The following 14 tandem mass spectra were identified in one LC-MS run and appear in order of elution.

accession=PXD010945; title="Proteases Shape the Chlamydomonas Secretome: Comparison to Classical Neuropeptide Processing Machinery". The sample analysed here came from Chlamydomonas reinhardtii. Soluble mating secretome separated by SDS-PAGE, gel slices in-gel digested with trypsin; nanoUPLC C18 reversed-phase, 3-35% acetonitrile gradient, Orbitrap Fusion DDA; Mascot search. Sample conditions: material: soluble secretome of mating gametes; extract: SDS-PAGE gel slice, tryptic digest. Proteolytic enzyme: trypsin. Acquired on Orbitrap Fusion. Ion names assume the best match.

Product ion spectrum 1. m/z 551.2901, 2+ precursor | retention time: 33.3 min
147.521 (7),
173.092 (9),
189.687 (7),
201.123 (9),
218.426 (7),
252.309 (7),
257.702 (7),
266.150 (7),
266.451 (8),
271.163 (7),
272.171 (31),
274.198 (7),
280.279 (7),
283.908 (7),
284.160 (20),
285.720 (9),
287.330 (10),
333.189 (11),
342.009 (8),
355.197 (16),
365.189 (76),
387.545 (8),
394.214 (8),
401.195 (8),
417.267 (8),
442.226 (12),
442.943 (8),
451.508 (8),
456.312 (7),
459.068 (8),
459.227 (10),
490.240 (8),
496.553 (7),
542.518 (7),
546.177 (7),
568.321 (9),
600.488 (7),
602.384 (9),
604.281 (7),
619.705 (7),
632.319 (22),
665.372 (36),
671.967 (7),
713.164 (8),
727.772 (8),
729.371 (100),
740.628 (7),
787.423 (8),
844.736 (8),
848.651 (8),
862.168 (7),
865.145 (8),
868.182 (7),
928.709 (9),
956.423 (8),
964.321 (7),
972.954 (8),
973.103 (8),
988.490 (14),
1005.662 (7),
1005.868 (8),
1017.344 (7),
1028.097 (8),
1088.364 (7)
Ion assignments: y5 632.319, y6 +P 729.371, y6²⁺ 365.189, y9 +STA 988.490, b2 +IS 201.123, y5-CH4SO 568.321, y6-CH4SO 665.372, y6-CH4SO²⁺ 333.189, y8-H2O²⁺ 442.226, b3-H2O 284.160, b4-H2O 355.197, int(APP) 266.150
Best match: ISTAPPVM(ox)NR
Reliability: 90%
Mods: oxidation on M8
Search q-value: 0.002
Source protein: ATP-dependent Clp protease proteolytic subunit (CHLRE_14g619100v5, A0A2K3CXW8)

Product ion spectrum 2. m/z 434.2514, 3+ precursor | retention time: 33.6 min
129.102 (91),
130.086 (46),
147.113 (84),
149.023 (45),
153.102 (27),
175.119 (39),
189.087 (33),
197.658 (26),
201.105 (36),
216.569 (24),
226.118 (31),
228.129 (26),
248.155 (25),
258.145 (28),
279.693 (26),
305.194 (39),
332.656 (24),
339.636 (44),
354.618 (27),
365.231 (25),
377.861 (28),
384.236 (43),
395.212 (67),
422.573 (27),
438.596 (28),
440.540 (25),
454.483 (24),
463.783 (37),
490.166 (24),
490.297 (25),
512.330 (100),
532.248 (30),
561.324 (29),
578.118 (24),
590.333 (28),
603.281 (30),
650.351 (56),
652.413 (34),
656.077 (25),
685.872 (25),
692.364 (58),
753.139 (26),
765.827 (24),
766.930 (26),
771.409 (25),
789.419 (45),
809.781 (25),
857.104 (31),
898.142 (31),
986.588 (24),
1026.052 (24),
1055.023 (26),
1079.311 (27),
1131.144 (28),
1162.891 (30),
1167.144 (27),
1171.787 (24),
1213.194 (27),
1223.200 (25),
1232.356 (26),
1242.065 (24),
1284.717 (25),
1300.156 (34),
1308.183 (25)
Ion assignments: y1 +K 147.113, y5 561.324, y6 +M 692.364, y7 +P 789.419, y7²⁺ 395.212, b3 +RLN 384.236, b4 +K 512.330, b5²⁺ +P 305.194, y1-H2O 129.102, y1-NH3 130.086, y2-H2O 258.145, y7-H2O 771.409, b4-NH3²⁺ 248.155
Best match: RLNKPMTLAEK
Reliability: 99%
Mods: none
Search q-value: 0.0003
Source protein: Aconitate hydratase, mitochondrial (CHLRE_01g042750v5, A0A2K3E7I5)

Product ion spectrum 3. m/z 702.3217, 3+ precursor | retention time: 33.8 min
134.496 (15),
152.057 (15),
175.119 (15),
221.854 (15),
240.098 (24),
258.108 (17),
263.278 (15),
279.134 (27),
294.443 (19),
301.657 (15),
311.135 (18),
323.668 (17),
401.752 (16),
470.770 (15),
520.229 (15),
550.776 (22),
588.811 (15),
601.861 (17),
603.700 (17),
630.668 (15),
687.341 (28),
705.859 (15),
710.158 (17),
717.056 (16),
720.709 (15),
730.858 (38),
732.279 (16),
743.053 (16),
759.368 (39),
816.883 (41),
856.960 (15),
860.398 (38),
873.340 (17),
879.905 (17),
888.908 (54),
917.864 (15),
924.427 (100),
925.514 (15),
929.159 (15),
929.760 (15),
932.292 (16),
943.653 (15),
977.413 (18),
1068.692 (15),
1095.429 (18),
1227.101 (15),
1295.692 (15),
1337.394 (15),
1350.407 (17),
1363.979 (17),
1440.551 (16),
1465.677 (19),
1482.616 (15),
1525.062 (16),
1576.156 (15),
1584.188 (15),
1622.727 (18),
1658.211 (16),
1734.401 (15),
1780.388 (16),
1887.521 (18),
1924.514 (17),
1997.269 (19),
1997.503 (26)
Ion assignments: y1 +R 175.119, y11²⁺ 550.776, y14²⁺ +SSV 687.341, y15²⁺ +S 730.858, y16²⁺ +G 759.368, y17²⁺ +D 816.883, y18²⁺ +S 860.398, y19²⁺ +G 888.908, y20²⁺ +A 924.427, b2 +EQ 258.108, b8 732.279, y19-H2O²⁺ 879.905, b2-H2O 240.098, b3-H2O 311.135
Best match: EQAGSDGSSSVASAAARPDADR
Reliability: 90%
Mods: none
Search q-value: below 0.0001
Source protein: MATH domain-containing protein (CHLRE_12g494000v5, A0A2K3D1U9)

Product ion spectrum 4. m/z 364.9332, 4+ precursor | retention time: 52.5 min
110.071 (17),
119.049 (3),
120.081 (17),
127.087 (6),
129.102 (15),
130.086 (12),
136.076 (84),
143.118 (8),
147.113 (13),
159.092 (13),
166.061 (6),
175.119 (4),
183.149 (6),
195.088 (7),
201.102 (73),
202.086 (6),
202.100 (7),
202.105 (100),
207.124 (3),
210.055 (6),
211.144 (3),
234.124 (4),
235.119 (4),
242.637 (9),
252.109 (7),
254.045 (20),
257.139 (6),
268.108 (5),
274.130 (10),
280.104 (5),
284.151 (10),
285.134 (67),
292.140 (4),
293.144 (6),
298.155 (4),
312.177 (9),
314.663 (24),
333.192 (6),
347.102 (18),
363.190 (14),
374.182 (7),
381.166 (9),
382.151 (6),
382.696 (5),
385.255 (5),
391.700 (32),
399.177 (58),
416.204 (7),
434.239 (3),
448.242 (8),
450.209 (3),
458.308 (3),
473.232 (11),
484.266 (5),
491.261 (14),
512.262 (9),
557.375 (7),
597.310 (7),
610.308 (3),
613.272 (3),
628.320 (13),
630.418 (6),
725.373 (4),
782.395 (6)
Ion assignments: y1 +K 147.113, y2 +W 333.192, y3 +T 434.239, y4 +G 491.261, y5 +H 628.320, y5²⁺ 314.663, y6 +P 725.373, y6²⁺ 363.190, y7 +G 782.395, y7²⁺ 391.700, y8²⁺ +Y 473.232, b2 +FH 285.134, b3 +N 399.177, b4 +I 512.262, y1-H2O 129.102, y1-NH3 130.086, y5-H2O 610.308, y7-H2O²⁺ 382.696, b3-H2O 381.166, b3-NH3 382.151, a2 257.139, a4 484.266, int(HG) 195.088, int(PH-CO) 207.124, int(PH) 235.119, int(HN) 252.109, int(GPH) 292.140, imm H 110.071, imm F 120.081, imm Y 136.076, imm W 159.092
Best match: FHNIYGPHGTWK
Reliability: 99%
Mods: none
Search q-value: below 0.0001
Source protein: NAD-dependent epimerase/dehydratase domain-containing protein (CHLRE_01g019250v5, A8HPS2)

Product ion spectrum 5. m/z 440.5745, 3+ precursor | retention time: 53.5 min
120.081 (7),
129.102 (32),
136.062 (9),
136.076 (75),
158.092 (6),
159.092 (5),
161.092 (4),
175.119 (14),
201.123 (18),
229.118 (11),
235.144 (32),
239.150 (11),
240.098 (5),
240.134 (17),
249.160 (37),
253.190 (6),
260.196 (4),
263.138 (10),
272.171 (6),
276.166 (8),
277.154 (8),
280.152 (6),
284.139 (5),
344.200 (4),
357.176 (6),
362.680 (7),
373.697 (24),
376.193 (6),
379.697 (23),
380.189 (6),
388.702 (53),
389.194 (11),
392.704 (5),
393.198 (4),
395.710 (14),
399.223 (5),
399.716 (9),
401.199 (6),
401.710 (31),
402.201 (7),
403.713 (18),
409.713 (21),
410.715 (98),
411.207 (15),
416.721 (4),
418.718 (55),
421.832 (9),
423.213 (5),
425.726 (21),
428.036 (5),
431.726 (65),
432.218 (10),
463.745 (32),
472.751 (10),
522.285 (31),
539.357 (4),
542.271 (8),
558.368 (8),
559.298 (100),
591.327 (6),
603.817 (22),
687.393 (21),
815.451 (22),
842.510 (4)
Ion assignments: y1 +R 175.119, y2 +T 276.166, y4 +PW 559.298, y4²⁺ 280.152, y5 +K 687.393, y5²⁺ 344.200, y6 +Q 815.451, y7²⁺ +E 472.751, y8²⁺ +V 522.285, y9²⁺ +Y 603.817, b2 +IY 277.154, y1-NH3 158.092, y4-NH3 542.271, y6-H2O²⁺ 399.223, y6-NH3²⁺ 399.716, y7-H2O²⁺ 463.745, a2 249.160, int(VEQ) 357.176, imm Y 136.076, imm W 159.092
Best match: IYVEQKPWTR
Reliability: 99%
Mods: none
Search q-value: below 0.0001

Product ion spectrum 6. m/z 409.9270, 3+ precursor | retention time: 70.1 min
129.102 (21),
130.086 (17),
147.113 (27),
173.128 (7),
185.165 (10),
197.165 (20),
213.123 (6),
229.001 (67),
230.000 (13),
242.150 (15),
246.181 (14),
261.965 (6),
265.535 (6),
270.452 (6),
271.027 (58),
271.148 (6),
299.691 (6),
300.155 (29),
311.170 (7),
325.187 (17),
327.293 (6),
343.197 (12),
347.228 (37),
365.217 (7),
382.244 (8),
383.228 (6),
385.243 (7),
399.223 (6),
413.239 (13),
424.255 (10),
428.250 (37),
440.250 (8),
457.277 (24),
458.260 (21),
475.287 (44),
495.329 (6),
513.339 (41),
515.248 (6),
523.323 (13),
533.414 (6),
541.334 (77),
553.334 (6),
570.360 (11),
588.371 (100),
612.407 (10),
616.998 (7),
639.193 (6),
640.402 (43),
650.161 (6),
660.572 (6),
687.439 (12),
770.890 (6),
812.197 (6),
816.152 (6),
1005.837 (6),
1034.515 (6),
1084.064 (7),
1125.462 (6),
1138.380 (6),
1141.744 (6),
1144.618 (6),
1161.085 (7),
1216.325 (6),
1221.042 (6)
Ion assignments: y1 +K 147.113, y2 +V 246.181, y3 +T 347.228, y4 +Q 475.287, y5 +I 588.371, y6 +V 687.439, b4 428.250, b5 +L 541.334, b6 +V 640.402, y1-H2O 129.102, y1-NH3 130.086, y4-H2O 457.277, y4-NH3 458.260, y5-H2O 570.360, b5-H2O 523.323, a5 513.339, a6 612.407, int(IQ) 242.150, int(LGE) 300.155, int(IQT-H2O) 325.187, int(IQT) 343.197, int(GELV) 399.223, int(LGEL) 413.239
Best match: KLGELVIQTVK
Reliability: 99%
Mods: none
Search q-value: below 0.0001
Source protein: Uncharacterized protein (CHLRE_11g479250v5, A0A2K3D8J9)

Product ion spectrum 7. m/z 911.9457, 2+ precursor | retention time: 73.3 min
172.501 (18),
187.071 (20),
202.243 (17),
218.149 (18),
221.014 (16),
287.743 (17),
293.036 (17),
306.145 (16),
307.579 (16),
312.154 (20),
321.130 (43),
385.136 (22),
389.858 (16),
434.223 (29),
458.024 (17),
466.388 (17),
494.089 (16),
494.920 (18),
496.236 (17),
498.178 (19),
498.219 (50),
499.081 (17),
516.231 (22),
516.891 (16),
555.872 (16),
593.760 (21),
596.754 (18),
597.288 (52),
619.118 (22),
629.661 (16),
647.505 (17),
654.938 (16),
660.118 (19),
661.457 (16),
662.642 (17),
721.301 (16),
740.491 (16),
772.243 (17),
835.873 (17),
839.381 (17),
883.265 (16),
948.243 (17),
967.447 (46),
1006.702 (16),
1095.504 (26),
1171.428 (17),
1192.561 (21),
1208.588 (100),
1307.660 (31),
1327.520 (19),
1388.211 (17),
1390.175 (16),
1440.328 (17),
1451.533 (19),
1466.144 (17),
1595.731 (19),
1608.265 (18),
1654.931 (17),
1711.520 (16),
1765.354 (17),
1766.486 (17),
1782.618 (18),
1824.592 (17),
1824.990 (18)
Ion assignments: y2 +AK 218.149, y4 +SE 434.223, y5 +Y 597.288, y8 +NQQ 967.447, y9 +Q 1095.504, y10 +L 1208.588, y11 +V 1307.660, b5 516.231, b3-H2O 312.154, b5-H2O 498.219
Best match: ESIDAVLQNQQYSEAK
Reliability: 90%
Mods: none
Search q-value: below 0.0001
Source protein: Dynein light chain Tctex1 (CHLRE_01g004250v5, O64980)

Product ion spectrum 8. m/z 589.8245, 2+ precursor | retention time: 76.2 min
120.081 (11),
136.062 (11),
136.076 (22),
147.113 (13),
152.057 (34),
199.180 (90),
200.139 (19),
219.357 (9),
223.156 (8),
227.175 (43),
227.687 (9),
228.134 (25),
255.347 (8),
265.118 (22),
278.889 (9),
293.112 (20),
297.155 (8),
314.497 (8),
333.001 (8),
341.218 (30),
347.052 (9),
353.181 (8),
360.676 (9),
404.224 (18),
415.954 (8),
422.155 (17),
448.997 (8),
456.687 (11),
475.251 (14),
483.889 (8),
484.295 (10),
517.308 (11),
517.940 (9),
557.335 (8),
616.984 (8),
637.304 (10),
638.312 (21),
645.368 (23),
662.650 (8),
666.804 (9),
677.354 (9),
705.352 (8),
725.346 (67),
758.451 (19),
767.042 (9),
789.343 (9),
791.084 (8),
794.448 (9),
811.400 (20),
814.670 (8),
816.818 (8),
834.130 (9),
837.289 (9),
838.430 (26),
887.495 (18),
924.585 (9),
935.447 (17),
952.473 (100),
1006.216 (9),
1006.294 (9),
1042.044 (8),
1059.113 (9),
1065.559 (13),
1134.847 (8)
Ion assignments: y1 +K 147.113, y4 +NVD 475.251, y5 +Y 638.312, y6 +S 725.346, y7 +L 838.430, y8 +N 952.473, y9 +L 1065.559, b2 +LL 227.175, b3 +N 341.218, y8-NH3 935.447, a2 199.180, int(LN-CO) 200.139, int(LN) 228.134, imm Y 136.076
Best match: LLNLSYNVDK
Reliability: 99%
Mods: none
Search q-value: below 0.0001

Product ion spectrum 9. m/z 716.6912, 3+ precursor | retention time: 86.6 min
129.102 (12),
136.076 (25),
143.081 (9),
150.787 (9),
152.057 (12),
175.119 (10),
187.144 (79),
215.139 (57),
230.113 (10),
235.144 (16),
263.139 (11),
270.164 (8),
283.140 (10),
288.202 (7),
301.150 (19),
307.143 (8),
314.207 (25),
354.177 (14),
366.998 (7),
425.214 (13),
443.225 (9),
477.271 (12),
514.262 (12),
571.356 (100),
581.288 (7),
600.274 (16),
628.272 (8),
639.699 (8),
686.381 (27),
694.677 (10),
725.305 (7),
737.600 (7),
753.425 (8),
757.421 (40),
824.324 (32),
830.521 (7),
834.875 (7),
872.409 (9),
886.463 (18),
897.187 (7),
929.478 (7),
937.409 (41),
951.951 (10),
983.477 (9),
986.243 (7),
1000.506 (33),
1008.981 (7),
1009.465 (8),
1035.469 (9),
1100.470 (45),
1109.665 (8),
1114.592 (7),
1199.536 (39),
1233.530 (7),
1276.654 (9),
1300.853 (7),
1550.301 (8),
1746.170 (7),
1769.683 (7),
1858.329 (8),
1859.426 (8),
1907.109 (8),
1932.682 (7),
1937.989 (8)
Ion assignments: y1 +R 175.119, y2 +L 288.202, y5 +PSV 571.356, y6 +D 686.381, y7 +A 757.421, y8 +E 886.463, y9 +N 1000.506, y11 +YL 1276.654, b2 +AA 143.081, b3 +S 230.113, b4 +A 301.150, b6 +AA 443.225, b7 +A 514.262, b11 872.409, b12 +Y 1035.469, y9-NH3 983.477, b4-H2O 283.140, b5-H2O 354.177, b6-H2O 425.214, imm Y 136.076
Best match: AASAAAAAGTEYLNEADPSVLR
Reliability: 99%
Mods: none
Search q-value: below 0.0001

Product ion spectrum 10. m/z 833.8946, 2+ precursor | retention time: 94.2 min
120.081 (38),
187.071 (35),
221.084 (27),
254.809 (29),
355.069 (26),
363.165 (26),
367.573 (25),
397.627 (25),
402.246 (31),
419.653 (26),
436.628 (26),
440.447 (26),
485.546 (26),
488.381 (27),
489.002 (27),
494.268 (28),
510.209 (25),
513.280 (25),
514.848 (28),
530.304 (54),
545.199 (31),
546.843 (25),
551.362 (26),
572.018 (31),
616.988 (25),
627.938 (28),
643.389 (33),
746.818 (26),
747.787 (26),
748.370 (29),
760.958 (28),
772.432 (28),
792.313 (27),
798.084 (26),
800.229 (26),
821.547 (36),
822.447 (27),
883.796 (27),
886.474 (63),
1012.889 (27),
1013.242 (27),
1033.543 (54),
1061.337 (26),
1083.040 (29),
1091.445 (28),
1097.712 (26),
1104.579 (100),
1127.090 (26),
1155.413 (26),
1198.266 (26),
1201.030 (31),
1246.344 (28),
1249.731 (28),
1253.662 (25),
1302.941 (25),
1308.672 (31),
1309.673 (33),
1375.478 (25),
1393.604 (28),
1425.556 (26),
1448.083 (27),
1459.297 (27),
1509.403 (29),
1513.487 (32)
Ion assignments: y4 402.246, y5 +Q 530.304, y6 +L 643.389, y7 +E 772.432, y8 +N 886.474, y9 +F 1033.543, y10 +A 1104.579, y12 +GF 1308.672, b14 1393.604, y5-NH3 513.280, b6-H2O 545.199, imm F 120.081, y12 isotope 1309.673
Best match: GDGEGFAFNELQGAVR
Reliability: 99%
Mods: none
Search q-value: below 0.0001
Source protein: Threonine dehydratase (CHLRE_02g073200v5, A0A2K3DZY2)

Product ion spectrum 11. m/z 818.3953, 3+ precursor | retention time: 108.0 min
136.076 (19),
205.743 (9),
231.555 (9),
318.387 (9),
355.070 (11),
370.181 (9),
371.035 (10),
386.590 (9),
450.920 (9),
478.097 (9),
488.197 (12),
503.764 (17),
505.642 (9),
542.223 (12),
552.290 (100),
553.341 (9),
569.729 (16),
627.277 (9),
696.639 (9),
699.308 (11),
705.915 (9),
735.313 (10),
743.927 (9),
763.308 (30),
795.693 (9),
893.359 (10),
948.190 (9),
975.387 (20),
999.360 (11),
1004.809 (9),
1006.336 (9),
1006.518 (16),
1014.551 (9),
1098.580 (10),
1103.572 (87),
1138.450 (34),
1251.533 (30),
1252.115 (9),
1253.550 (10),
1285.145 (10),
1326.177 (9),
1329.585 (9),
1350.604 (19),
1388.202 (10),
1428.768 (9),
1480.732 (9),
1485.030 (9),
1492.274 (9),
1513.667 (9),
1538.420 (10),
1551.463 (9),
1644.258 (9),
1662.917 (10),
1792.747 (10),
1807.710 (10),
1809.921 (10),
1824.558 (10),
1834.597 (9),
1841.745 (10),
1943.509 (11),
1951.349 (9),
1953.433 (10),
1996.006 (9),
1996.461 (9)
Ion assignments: y9 1006.518, y9²⁺ 503.764, y10 +P 1103.572, y10²⁺ 552.290, b6 763.308, b8 +PD 975.387, b8²⁺ 488.197, b9 +Y 1138.450, b9²⁺ 569.729, b10 +L 1251.533, b11 +V 1350.604, b6-CH4SO 699.308, a6 735.313, imm Y 136.076
Best match: M(ox)DSHLYPDYLVPPNYDSLLGK
Reliability: 90%
Mods: oxidation on M1
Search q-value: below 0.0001
Source protein: Biotin carboxylase (CHLRE_08g359350v5, A0A2K3DGE7)

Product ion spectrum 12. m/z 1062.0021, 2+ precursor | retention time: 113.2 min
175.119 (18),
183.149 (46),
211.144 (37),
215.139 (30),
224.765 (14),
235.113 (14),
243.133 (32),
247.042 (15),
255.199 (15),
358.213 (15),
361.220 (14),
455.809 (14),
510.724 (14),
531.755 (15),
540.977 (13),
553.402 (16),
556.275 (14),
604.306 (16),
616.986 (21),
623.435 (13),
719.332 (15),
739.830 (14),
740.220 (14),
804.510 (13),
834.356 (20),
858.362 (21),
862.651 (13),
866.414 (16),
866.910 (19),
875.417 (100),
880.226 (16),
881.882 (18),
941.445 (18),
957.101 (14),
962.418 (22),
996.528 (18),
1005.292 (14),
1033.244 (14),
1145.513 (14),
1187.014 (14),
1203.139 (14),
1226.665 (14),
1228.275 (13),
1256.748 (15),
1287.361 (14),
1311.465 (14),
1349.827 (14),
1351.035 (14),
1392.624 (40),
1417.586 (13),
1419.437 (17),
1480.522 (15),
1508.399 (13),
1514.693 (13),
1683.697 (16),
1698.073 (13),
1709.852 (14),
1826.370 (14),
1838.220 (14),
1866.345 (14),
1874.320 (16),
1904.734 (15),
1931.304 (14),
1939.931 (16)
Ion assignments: y1 +R 175.119, y3 +SV 361.220, y5 +QD 604.306, y6 +D 719.332, y7 +D 834.356, y8 +Q 962.418, y12 1392.624, y15²⁺ +PLF 875.417, b2 +EL 243.133, y15-H2O²⁺ 866.414, y15-NH3²⁺ 866.910, a2 215.139, int(PLF) 358.213
Best match: ELMPLFTDLTQDDQDSVR
Reliability: 99%
Mods: none
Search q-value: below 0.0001
Source protein: Phosphatase PP2A regulatory subunit A/Splicing factor 3B subunit 1-like HEAT repeat domain-containing protein (CHLRE_11g477300v5, A0A2K3D8G0)

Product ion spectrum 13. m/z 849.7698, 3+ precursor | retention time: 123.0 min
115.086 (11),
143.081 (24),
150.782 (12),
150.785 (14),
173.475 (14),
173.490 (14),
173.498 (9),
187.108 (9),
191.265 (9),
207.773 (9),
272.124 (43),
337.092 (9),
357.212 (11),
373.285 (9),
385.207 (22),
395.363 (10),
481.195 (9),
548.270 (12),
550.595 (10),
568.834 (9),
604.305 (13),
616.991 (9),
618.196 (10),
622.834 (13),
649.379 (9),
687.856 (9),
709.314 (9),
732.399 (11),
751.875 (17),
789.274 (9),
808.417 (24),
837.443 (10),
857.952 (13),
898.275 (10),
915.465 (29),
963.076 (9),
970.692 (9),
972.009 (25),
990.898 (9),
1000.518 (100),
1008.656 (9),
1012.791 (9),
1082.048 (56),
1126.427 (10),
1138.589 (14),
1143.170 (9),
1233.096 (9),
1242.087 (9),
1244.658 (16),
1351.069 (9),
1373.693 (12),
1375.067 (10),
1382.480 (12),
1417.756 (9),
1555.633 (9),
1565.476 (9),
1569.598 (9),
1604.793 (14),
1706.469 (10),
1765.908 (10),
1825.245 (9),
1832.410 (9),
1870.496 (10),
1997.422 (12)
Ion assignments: y5 604.305, y6 +K 732.399, y11 1244.658, y11²⁺ 622.834, y12 +E 1373.693, y13²⁺ +E 751.875, y14²⁺ +L 808.417, y15²⁺ +V 857.952, y16²⁺ +D 915.465, y17²⁺ +L 972.009, y18²⁺ +G 1000.518, y19²⁺ +Y 1082.048, y20²⁺ +L 1138.589, b2 +AA 143.081, b3 +E 272.124, b4 +L 385.207, b5 +Y 548.270, a2 115.086, a4 357.212
Best match: AAELYGLDVLEEGIQDVKDNVTR
Reliability: 99%
Mods: none
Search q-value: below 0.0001
Source protein: Uncharacterized protein (CHLRE_06g261800v5, A0A2K3DMS7)

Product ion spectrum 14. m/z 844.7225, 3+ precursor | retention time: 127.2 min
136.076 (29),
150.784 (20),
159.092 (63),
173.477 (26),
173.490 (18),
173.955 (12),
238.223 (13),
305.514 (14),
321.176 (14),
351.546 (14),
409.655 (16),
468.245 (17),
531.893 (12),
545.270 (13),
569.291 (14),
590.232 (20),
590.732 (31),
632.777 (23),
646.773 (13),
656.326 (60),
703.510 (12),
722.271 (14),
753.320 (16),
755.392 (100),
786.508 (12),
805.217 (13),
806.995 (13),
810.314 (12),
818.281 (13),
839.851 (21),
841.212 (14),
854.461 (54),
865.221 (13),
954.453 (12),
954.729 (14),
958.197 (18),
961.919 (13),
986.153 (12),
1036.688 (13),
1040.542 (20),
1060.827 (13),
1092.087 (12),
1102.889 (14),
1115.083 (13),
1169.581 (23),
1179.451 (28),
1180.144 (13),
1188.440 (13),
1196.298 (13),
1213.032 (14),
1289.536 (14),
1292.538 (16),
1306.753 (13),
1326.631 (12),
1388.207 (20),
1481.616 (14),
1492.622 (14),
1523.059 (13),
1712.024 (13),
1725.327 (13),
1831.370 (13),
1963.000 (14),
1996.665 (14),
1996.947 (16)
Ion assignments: y3 +SSK 321.176, y4 +F 468.245, y5 +T 569.291, y6 +S 656.326, y7 +V 755.392, y8 +V 854.461, y9 +W 1040.542, y10 +E 1169.581, b10 1179.451, b10²⁺ 590.232, b11 +I 1292.538, b11²⁺ 646.773, b13 +AE 1492.622, b14²⁺ +W 839.851, b7-H2O²⁺ 409.655, imm Y 136.076, imm W 159.092
Best match: YGNDDDRVDEIAEWVVSTFSSK
Reliability: 90%
Mods: none
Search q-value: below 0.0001